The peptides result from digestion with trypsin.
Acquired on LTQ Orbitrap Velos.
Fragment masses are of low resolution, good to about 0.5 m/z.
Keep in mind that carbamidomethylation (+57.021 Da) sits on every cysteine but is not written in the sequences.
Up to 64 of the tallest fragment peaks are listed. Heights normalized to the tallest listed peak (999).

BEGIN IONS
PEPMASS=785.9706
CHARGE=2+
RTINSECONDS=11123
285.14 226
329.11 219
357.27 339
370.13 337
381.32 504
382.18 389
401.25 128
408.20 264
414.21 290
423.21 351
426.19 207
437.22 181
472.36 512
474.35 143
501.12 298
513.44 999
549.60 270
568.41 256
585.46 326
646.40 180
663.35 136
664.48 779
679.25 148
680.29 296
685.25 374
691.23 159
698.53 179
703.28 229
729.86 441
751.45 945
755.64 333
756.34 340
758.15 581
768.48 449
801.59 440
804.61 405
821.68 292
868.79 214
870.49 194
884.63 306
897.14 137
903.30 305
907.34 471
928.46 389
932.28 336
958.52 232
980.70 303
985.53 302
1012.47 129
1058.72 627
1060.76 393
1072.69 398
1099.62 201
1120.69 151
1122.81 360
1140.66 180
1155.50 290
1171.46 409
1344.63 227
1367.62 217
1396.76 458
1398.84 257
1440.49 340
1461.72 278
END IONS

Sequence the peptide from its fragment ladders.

Precursor: m/z 785.9706; charge: 2+; neutral mass: 1569.927 Da.

Series: y; read from: C-terminus; start: water plus a proton (19.018):
y(n) 401.25: +382.23 = an open gap
y(n) 472.36: +71.11 = A
y(n) 585.46: +113.10 = L/I
y(n) 698.53: +113.07 = L/I
y(n) 755.64: +57.11 = G
y(n) 870.49: +114.85 = D
y(n) 1058.72: +188.23 = tentatively G + M, or S + T, order unknown
y(n) 1171.46: +112.74 = L/I
From the final y ion to the full peptide (MH+): 399.47 = an open gap

We read the b series from the N-terminus, starting from a proton (1.007):
b(n) 329.11: +328.10 = an open gap
b(n) 513.44: +184.33 = tentatively A + L/I, or P + S, order unknown
b(n) 1099.62: +586.18 = an open gap
b(n) 1396.76: +297.14 = tentatively C(+57.02) + H, order unknown
MH+ - H2O - last b ion: 156.16 = R

Joining the ladders at b 329.11 and y 1171.46: 71.37 = A
Joining the ladders at b 1396.76 and y 401.25: 226.07 = tentatively E + P, or L/I + L/I, order unknown

Result: [328.10 Da]AL[188.23 Da]DGLLA[226.07 Da]R, incomplete where a mass is shown. L = Leu or Ile.

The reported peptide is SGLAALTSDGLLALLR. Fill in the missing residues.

- SGLA: calculated 328.175, observed 328.10
- TS: calculated 188.080, observed 188.23
- LL: calculated 226.168, observed 226.07
Calculated mass 1569.909 Da; observed 1569.927 Da.

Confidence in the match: near certain
Peak identities:
y3 401.25
y4 472.36
y5 585.46
y6 698.53
y7 755.64
y8 870.49
y10 1058.72
y11 1171.46
b4 329.11
b6 513.44
b12 1099.62
b15 1396.76
y5-17 568.41
a11 958.52